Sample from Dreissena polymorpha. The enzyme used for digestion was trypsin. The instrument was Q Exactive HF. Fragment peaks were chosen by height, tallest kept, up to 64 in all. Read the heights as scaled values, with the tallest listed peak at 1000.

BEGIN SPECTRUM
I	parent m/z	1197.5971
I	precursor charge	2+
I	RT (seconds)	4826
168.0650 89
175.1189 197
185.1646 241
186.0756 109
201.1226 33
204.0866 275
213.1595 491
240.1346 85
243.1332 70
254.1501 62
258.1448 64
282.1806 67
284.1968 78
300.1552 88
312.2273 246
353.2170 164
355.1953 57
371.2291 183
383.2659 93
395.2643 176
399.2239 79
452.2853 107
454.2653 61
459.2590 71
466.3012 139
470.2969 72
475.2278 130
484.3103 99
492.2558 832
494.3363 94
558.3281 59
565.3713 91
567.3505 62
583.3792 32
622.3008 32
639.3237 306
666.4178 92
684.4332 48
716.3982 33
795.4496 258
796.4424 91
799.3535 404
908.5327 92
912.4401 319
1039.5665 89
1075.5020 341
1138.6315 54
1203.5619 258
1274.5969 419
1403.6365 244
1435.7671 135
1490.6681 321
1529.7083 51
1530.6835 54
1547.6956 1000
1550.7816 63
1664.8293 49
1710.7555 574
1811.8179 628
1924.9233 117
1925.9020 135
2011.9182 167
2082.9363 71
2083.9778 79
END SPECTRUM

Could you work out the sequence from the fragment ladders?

The neutral mass calculated from the precursor m/z 1197.5971 and charge 2+ is 2393.180 Da.

The y series goes from the C-terminus, and its starting value is water plus a proton (19.018):
y1 175.1189: +156.1011 = R
y 492.2558: +317.1369 = perhaps M + W (order unknown)
y 639.3237: +147.0679 = F
y 799.3535: +160.0298 = C(+57.02)
y 912.4401: +113.0866 = L/I
y 1075.5020: +163.0619 = Y
y 1203.5619: +128.0599 = Q
y 1274.5969: +71.0350 = A
y 1403.6365: +129.0396 = E
y 1490.6681: +87.0316 = S
y 1547.6956: +57.0275 = G
y 1710.7555: +163.0599 = Y
y 1811.8179: +101.0624 = T
y 2011.9182: +200.1003 = perhaps L/I + S, or T + V (order unknown)
y 2082.9363: +71.0181 = A
From: last y ion; to: whole peptide (MH+); difference: 311.25 = an unread stretch

b-ion series, N-terminus onward, starting at 1.007 (a proton):
b2 213.1595: +212.1522 = perhaps L/I + V (order unknown)
b3 312.2273: +99.0678 = V
b4 383.2659: +71.0386 = A
b5 470.2969: +87.0310 = S
b6 583.3792: +113.0823 = L/I
b7 684.4332: +101.0540 = T

That gives {212.1522}VASLTYGSEAQYLC[Carbamidomethyl]F{317.1369}R; these steps do not settle the rest. L is written for L/I.

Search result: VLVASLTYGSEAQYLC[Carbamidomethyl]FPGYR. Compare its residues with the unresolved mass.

212.1522 = VL (calculated 212.152)
317.1369 = PGY (calculated 317.138)
Its calculated mass is 2393.173 Da, and the precursor gives 2393.180.

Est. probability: 0.99
Peak assignments:
175.1189 → y1
185.1646 → a2
201.1226 → SL internal
213.1595 → b2
240.1346 → VAS-H2O internal
258.1448 → VAS internal
284.1968 → LVA internal
312.2273 → b3
371.2291 → LVAS internal
383.2659 → b4
452.2853 → b5-H2O
470.2969 → b5
475.2278 → y4-NH3
492.2558 → y4
565.3713 → b6-H2O
583.3792 → b6
622.3008 → y5-NH3
639.3237 → y5
666.4178 → b7-H2O
684.4332 → b7
799.3535 → y6
912.4401 → y7
1075.5020 → y8
1203.5619 → y9
1274.5969 → y10
1403.6365 → y11
1490.6681 → y12
1547.6956 → y13
1710.7555 → y14
1811.8179 → y15
2011.9182 → y17
2082.9363 → y18